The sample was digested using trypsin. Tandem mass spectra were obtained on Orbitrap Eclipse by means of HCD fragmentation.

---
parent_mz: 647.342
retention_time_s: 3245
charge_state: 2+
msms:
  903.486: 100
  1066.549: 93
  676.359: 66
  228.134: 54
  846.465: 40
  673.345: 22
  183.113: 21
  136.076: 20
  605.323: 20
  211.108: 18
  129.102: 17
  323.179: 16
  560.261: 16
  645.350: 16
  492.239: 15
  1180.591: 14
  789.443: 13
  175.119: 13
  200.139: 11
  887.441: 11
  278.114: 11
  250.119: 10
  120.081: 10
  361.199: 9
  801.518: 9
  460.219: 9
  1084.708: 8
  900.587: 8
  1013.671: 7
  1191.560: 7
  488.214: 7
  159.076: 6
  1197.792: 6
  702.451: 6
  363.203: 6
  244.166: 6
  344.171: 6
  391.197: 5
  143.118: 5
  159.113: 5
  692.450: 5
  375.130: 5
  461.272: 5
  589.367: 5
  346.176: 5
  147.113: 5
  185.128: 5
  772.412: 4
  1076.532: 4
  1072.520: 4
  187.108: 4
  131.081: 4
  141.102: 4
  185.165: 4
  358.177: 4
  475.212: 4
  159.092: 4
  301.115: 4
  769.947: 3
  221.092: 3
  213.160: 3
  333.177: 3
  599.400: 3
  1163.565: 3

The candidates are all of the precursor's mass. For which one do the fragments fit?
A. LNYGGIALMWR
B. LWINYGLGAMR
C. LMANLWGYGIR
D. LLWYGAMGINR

Pick A, LNYGGIALMWR. b and y ions matched to peaks: 12 for A, 2 for B, 2 for C and 2 for D.

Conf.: very strong
Interpreted peaks: y1 (175.119) | y2 (361.199) | y3 (492.239) | y4 (605.323) | y5 (676.359) | y6 (789.443) | y7 (846.465) | y8 (903.486) | y9 (1066.549) | y10 (1180.591) | b2 (228.134) | b3 (391.197) | y2-NH3 (344.171) | y3-NH3 (475.212) | y6-NH3 (772.412) | y10-NH3 (1163.565) | b2-NH3 (211.108) | b5-NH3 (488.214) | a2 (200.139) | a3 (363.203) | int IA (185.128) | int YG (221.092) | int NY-CO (250.119) | int NY (278.114) | imm. Y (136.076) | imm. W (159.092)
Another precursor seems to contribute: SVRGC[Carbamidomethyl]IVDANMSVLALVVLKKGEK, 4+, precursor 647.37. Ions: y1 (147.113) | b2 (187.108) | y3 (333.177) | y4 (461.272) | b5 (560.261) | y5 (589.367) | b6 (673.345) | y6 (702.451) | y7 (801.518) | b8 (887.441) | y8 (900.587) | y9 (1013.671) | b10 (1072.520) | y10 (1084.708) | y11 (1197.792)